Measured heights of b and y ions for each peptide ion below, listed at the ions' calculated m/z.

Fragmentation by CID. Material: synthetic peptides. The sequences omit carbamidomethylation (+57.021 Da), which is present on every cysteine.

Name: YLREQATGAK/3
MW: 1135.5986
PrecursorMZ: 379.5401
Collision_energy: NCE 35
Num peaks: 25
138.089 1 y3(2+)
147.113 5 y1
188.613 3 y4(2+)
217.132 4 b3(2+)
218.150 2 y2
224.132 1 y5(2+)
275.171 11 y3
277.155 18 b2
281.653 3 b4(2+)
288.161 1 y6(2+)
345.682 9 b5(2+)
352.682 1 y7(2+)
376.219 1 y4
430.733 100 y8(2+)
431.725 45 b7(2+)
433.256 3 b3
447.256 19 y5
460.235 2 b8(2+)
487.275 64 y9(2+)
495.754 2 b9(2+)
562.298 4 b4
575.315 1 y6
690.357 2 b5
704.357 1 y7
761.394 2 b6

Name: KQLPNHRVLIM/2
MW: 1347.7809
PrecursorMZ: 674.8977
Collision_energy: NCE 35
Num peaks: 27
257.161 2 b2
263.142 2 y2
316.202 1 y5(2+)
359.703 1 b6(2+)
370.245 9 b3
376.226 1 y3
437.754 2 b7(2+)
467.298 1 b4
475.295 1 y4
487.288 6 b8(2+)
490.279 7 y8(2+)
543.830 32 b9(2+)
546.821 7 y9(2+)
581.341 3 b5
600.372 100 b10(2+)
610.850 12 y10(2+)
631.396 7 y5
718.399 3 b6
768.455 6 y6
874.501 4 b7
882.498 3 y7
973.569 2 b8
979.551 65 y8
1086.653 2 b9
1092.635 21 y9
1199.737 1 b10
1220.693 4 y10

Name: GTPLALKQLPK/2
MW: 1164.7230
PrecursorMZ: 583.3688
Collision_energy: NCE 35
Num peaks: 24
244.166 7 y2
256.129 1 b3
307.205 1 y5(2+)
341.218 1 b7(2+)
357.250 2 y3
369.213 1 b4
399.266 1 y7(2+)
405.248 1 b8(2+)
440.250 2 b5
455.808 1 y8(2+)
485.308 5 y4
504.334 100 y9(2+)
510.316 1 b10(2+)
553.334 3 b6
554.858 2 y10(2+)
613.403 7 y5
681.429 1 b7
726.487 8 y6
797.524 11 y7
809.488 2 b8
910.608 3 y8
922.572 12 b9
1007.661 5 y9
1019.625 1 b10

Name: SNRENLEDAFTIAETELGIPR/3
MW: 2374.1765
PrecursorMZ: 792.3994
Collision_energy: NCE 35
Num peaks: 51
221.642 1 y4(2+)
244.117 1 b4(2+)
272.172 25 y2
278.184 1 y5(2+)
301.138 1 b5(2+)
342.706 1 y6(2+)
358.183 1 b3
385.256 21 y3
393.229 1 y7(2+)
422.201 1 b7(2+)
442.277 16 y4
487.226 1 b4
493.269 1 y9(2+)
515.233 1 b9(2+)
555.361 7 y5
588.768 1 b10(2+)
600.335 2 y11(2+)
601.269 2 b5
639.291 2 b11(2+)
684.404 6 y6
695.833 3 b12(2+)
709.388 1 y13(2+)
714.353 2 b6
731.352 4 b13(2+)
785.452 4 y7
795.873 1 b14(2+)
831.423 1 y15(2+)
843.396 1 b7
846.397 5 b15(2+)
910.919 8 b16(2+)
914.494 5 y8
944.986 1 y17(2+)
958.422 10 b8
967.461 16 b17(2+)
985.531 6 y9
995.971 50 b18(2+)
1009.507 1 y18(2+)
1029.460 2 b9
1052.513 100 b19(2+)
1087.558 1 y19(2+)
1098.615 2 y10
1101.040 4 b20(2+)
1144.579 1 y20(2+)
1176.528 1 b10
1199.663 1 y11
1277.576 1 b11
1346.731 1 y12
1390.660 1 b12
1461.697 1 b13
1532.796 1 y14
1590.740 1 b14